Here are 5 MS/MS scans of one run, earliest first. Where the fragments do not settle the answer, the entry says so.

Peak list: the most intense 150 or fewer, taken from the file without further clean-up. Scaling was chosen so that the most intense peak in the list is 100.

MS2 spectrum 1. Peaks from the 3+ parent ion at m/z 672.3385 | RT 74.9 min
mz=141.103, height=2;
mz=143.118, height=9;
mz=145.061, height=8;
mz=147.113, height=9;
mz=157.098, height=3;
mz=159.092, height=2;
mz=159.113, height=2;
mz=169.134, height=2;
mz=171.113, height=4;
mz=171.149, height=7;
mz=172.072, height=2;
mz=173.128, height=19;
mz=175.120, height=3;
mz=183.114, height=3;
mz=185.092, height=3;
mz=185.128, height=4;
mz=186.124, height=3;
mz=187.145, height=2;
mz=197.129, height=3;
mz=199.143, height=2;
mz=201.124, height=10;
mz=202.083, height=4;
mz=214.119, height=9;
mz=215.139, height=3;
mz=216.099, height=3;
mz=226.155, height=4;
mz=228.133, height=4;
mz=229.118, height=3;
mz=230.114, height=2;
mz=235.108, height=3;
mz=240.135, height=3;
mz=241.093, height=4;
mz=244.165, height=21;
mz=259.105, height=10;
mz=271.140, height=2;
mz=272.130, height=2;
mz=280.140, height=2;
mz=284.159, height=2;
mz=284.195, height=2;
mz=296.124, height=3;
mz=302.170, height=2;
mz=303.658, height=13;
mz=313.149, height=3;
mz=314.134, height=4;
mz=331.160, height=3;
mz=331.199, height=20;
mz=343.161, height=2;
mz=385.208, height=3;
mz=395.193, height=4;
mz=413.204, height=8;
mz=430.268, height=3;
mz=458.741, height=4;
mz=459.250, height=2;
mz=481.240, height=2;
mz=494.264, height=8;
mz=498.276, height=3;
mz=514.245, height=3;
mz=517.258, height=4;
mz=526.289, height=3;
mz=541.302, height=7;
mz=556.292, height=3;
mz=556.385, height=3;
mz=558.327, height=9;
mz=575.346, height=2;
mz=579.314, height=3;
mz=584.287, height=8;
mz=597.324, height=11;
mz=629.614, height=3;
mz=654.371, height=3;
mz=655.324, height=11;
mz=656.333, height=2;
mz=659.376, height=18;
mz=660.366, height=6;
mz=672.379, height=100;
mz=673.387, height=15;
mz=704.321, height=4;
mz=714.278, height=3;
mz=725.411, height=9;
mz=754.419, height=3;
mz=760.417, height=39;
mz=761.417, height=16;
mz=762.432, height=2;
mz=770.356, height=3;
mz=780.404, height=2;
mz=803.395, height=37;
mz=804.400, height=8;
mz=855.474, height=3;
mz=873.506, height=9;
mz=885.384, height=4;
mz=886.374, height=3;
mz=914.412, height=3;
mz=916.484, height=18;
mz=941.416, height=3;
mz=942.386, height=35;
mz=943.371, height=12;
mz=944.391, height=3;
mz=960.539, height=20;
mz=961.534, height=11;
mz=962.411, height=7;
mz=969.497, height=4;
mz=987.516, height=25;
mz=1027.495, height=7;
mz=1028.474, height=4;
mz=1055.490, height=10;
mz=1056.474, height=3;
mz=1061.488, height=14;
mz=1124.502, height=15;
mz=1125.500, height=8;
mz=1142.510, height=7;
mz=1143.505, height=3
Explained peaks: y1 (147.113), y2 (244.165), y3 (331.199), y4 (430.268), y5 (558.327), y6 (659.376), y7 (760.417), y8 (873.506), y9 (960.539), b2 (229.118), b5 (584.287), b6 (655.324), b7 (770.356), b8 (885.384), b9 (942.386), b10 (1055.490), b11 (1142.510), y2-H2O (226.155), y3-H2O²⁺ (157.098), y5-NH3 (541.302), b11-H2O (1124.502), a2 (201.124), a5 (556.292), a10 (1027.495), int(AHA) (280.140), int(VSP) (284.159), int(SLT) (302.170), int(TTQ-H2O) (313.149), int(TTQ) (331.160), y7 isotope (761.417), y9 isotope (961.534), b11-H2O isotope (1125.500), b11 isotope (1143.505)
Proposed sequence: LDFAHAN[+0.9840]DGISLTTQVSPK, probability 0.98
Molecular formula: C88H139N23O31; Theoretical neutral mass: 2014.0007 Da; Mass error: -3.5 ppm

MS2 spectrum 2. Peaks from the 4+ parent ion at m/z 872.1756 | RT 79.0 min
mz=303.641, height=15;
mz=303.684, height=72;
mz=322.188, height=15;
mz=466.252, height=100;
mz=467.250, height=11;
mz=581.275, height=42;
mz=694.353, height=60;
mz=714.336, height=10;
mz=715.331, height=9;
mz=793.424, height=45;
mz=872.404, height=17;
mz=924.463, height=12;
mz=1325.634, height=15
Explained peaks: y4 (466.252), y5 (581.275), y6 (694.353), y7 (793.424), y8 (924.463), y12 (1325.634), b3 (322.188)
Proposed sequence: ALHDNFSIKEGLM[+15.9949]TTIHAYTGDQMVLDGPHR via the M+2 peak, probability 0.55

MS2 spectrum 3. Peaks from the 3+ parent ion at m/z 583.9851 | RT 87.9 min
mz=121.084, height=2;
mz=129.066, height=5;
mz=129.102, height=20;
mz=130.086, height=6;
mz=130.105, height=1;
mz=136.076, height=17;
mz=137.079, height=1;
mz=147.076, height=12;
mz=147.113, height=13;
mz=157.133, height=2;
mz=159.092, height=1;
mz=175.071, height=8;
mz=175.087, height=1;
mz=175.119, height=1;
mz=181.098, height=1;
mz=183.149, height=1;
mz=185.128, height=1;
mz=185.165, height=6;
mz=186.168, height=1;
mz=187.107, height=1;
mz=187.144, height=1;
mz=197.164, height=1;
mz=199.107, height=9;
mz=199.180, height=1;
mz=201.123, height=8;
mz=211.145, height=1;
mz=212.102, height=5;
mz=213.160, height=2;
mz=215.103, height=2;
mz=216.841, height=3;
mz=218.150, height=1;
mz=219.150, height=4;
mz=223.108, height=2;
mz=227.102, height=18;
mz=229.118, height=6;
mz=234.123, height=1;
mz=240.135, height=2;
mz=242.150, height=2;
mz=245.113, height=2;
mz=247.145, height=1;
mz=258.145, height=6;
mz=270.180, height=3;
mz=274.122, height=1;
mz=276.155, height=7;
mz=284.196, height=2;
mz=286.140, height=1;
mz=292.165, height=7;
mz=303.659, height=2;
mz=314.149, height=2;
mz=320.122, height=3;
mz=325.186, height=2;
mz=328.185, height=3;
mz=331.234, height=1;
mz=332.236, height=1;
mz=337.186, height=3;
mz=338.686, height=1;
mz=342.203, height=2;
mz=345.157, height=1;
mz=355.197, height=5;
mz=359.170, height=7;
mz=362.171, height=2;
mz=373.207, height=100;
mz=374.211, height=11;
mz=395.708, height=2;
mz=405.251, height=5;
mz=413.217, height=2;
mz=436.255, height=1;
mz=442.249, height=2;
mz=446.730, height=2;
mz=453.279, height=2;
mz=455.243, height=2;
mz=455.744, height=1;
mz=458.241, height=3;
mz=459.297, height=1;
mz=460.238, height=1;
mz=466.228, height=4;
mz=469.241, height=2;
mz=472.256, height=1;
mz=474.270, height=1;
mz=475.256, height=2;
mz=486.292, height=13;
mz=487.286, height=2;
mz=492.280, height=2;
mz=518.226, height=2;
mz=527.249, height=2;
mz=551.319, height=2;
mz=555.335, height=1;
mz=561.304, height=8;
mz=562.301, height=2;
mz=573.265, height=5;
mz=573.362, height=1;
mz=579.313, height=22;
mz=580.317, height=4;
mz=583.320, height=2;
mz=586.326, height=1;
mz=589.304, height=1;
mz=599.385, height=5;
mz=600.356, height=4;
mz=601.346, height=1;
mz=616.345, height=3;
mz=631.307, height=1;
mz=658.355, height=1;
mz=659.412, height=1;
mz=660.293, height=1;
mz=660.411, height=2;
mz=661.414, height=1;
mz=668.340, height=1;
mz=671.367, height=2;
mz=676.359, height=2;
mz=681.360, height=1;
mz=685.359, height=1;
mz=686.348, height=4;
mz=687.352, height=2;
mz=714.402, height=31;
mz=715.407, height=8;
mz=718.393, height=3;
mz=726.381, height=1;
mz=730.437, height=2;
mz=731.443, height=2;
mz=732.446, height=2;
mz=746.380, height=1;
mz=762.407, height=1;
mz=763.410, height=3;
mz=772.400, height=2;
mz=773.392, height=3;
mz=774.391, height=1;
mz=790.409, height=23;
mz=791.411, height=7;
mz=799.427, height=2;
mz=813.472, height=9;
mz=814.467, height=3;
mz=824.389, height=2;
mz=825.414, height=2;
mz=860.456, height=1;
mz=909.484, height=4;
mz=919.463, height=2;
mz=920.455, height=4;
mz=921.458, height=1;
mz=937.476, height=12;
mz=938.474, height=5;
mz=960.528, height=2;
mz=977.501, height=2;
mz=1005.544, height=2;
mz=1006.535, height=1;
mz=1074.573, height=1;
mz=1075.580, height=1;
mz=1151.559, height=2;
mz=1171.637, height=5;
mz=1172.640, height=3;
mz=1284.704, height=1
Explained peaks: no assignments
Proposed sequence: no reliable match

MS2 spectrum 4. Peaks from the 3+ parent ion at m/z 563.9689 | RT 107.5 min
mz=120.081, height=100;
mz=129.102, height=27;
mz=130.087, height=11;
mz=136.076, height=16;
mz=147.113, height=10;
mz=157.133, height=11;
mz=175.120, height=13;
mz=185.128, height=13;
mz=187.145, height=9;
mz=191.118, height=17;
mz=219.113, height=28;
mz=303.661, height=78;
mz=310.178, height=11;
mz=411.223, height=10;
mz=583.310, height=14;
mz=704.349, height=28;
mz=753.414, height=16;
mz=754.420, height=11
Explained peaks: y1 (147.113), y2 (310.178), y3 (411.223), y5 (583.310), y7 (753.414), b2 (219.113), y1-H2O (129.102), y1-NH3 (130.087), a2 (191.118), int(LA-CO) (157.133), int(LA) (185.128), imm. F (120.081), imm. Y (136.076), y7 isotope (754.420)
Proposed sequence: AFVATLADFGLTATYK via the M+1 peak, probability 0.90
Molecular formula: C80H121N17O23; Theoretical neutral mass: 1687.8821 Da

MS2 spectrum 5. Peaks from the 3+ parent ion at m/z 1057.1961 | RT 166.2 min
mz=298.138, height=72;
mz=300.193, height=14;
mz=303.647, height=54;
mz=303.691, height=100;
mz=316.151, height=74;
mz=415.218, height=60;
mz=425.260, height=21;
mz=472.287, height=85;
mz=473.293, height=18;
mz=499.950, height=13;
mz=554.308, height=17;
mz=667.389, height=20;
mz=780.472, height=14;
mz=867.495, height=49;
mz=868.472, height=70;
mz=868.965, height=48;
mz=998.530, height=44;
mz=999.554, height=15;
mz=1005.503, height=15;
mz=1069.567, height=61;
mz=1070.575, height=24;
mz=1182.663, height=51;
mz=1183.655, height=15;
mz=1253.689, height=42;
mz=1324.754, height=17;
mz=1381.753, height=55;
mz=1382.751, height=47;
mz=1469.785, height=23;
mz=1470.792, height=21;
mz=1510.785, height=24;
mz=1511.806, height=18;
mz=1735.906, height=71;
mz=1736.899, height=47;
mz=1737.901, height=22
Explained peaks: y3 (425.260), y4 (554.308), y5 (667.389), y6 (780.472), y7 (867.495), y8 (998.530), y9 (1069.567), y10 (1182.663), y11 (1253.689), y12 (1324.754), y13 (1381.753), y14 (1510.785), y16 (1735.906), y16²⁺ (868.472), b3 (316.151), b4 (415.218), b3-H2O (298.138), int(SLV) (300.193), y9 isotope (1070.575), y13 isotope (1382.751), y16 isotope (1736.899), y16 2nd isotope (1737.901)
Proposed sequence: DSLVLFDELGAGTDPQEGAALAMSILEHLR via the M+1 peak, probability 0.95
Molecular formula: C138H222N36O47S; Theoretical neutral mass: 3167.5809 Da

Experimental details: Sample: Streptococcus mutans serotype C. Conditions of this sample: material: cytoplasmic membrane; medium: Terleckyj defined medium; genotype: wild type. The proteins underwent trypsin digestion. Spectra from Q Exactive HF.